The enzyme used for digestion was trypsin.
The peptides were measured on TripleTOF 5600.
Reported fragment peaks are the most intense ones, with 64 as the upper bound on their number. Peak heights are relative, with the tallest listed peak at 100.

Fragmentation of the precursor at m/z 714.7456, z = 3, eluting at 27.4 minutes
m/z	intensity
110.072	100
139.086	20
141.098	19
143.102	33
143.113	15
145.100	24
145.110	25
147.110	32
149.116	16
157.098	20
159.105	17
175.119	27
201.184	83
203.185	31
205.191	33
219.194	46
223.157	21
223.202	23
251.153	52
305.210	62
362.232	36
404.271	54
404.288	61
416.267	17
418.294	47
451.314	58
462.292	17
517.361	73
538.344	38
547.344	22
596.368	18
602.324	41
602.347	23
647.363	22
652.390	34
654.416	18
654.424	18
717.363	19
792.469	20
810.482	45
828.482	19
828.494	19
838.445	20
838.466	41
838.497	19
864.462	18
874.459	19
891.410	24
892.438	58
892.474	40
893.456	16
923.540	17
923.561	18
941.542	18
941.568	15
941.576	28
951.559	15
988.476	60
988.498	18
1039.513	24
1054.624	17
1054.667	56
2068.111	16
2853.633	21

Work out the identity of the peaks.
451.314 y(1)+
538.344 y(2)+
652.390 y(3)+
838.466 y(4)+
951.559 y(5)+
404.288 b(1)+
517.361 b(2)+
654.424 b(3)+
828.494 b(5)+
941.576 b(6)+
1054.667 b(7)+
596.368 b(8)++
362.232 b(4)-H2O++
810.482 b(5)-H2O+
923.561 b(6)-H2O+
462.292 b(6)-H2O++
110.072 immonium H
305.210 tag ion

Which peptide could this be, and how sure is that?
{"[+304.2054]-VIHSSLIHLWNSK[+304.2054]": "confident, 99%"}

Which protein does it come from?
Agglutinin (Ahy_B09g099017, A0A444XSM6), residues 78 to 90.

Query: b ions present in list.
b1, b2, b3, b5, b6, b7 and b8.

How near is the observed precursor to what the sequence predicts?
We calculate m/z 714.7596, so the error is -19.6 ppm.